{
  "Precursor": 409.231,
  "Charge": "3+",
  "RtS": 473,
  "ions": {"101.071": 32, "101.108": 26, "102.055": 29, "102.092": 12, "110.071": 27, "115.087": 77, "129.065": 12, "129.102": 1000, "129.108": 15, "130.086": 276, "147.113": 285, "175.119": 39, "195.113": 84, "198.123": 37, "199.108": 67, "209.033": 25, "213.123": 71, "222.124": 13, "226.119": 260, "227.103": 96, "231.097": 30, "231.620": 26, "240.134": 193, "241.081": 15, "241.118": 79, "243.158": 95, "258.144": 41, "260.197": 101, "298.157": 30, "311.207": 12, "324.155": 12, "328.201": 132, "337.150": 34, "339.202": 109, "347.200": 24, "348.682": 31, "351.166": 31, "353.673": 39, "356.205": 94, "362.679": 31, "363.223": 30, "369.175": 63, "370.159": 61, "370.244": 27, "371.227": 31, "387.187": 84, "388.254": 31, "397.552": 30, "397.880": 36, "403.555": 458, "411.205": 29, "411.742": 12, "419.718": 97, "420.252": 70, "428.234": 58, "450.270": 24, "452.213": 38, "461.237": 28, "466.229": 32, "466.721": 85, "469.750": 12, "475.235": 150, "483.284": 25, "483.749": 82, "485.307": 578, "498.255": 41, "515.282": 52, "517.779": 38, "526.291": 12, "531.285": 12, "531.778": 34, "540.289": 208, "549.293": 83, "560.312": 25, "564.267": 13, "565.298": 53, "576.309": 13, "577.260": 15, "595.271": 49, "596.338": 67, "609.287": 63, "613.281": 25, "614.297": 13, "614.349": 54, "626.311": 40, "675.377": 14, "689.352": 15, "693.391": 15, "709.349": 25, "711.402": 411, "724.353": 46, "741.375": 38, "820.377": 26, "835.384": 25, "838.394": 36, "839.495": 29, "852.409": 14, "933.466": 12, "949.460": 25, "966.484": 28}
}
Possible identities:
  KEEKPEPQIK (firm, 99%)
Elemental formula: C54H92N14O18
Share of listed intensity explained: 79%
From protein: Triadin (TRDN, Q13061)
Order not shown by the fragments: none
Peak annotations:
147.113  y1
260.197  y2
388.254  y3
485.307  y4
243.158  y4 2+
614.349  y5
711.402  y6
356.205  y6 2+
839.495  y7
420.252  y7 2+
549.293  y9 2+
258.144  b2
387.187  b3
515.282  b4
741.375  b6
419.718  b7 2+
966.484  b8
483.749  b8 2+
540.289  b9 2+
129.102  y1-H2O
130.086  y1-NH3
370.244  y3-H2O
371.227  y3-NH3
596.338  y5-H2O
693.391  y6-H2O
347.200  y6-H2O 2+
411.742  y7-NH3 2+
240.134  b2-H2O
241.118  b2-NH3
369.175  b3-H2O
370.159  b3-NH3
498.255  b4-NH3
298.157  b5-NH3 2+
724.353  b6-NH3
362.679  b6-NH3 2+
411.205  b7-NH3 2+
949.460  b8-NH3
475.235  b8-NH3 2+
531.285  b9-H2O 2+
531.778  b9-NH3 2+
101.108  a1
403.555  precursor-NH3 3+
198.123  internal PQ-CO
199.108  internal PE-CO
226.119  internal PQ
227.103  internal PE
324.155  internal PEP
339.202  internal PQI
452.213  internal PEPQ
565.298  internal PEPQI
101.071  imm. Q
102.055  imm. E

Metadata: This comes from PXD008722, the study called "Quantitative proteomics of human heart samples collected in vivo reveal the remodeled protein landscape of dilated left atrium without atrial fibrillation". Source species: Homo sapiens. Recorded for this sample: material: right atrium biopsy; clinical group: mitral valve regurgitation; fraction: 5. Proteins were digested with trypsin. Data were collected with HCD fragmentation on Q Exactive.